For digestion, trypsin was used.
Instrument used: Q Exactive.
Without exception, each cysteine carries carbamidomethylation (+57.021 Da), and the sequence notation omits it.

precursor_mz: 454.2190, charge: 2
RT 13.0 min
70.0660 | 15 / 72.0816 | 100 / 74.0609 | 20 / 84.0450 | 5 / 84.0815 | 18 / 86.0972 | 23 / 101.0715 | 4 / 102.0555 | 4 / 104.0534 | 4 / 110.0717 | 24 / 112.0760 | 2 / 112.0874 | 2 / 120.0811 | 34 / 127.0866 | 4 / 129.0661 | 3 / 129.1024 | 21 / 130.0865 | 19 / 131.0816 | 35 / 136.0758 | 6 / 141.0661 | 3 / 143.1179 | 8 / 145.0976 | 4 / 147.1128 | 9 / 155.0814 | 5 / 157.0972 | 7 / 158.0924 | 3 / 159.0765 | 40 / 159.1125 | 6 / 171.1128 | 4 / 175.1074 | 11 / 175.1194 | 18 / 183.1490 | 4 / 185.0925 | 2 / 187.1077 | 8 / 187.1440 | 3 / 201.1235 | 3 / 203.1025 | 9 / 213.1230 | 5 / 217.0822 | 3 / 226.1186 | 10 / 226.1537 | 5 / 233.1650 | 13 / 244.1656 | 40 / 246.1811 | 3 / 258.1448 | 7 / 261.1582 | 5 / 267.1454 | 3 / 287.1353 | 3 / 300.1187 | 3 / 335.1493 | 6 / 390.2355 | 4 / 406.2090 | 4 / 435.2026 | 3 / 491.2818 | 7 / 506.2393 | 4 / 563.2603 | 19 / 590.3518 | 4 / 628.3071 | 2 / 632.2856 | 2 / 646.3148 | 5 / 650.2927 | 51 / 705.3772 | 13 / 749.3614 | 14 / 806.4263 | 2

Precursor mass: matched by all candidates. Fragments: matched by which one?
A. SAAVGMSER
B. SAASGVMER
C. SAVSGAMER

Selected: C, SAVSGAMER.

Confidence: 0.99
Peaks accounted for:
  175.1194 y1
  435.2026 y3
  506.2393 y4
  563.2603 y5
  650.2927 y6
  749.3614 y7
  159.0765 b2
  258.1448 b3
  158.0924 y1-NH3
  287.1353 y2-NH3
  632.2856 y6-H2O
  141.0661 b2-H2O
  131.0816 a2
  101.0715 internal-GA-CO
  129.0661 internal-GA
  143.1179 internal-AV-CO
  159.1125 internal-VS-CO
  171.1128 internal-AV
  187.1077 internal-VS
  72.0816 imm(V)
  84.0450 imm(E-H2O)
  102.0555 imm(E)
  104.0534 imm(M)
  112.0874 imm(R-NH3)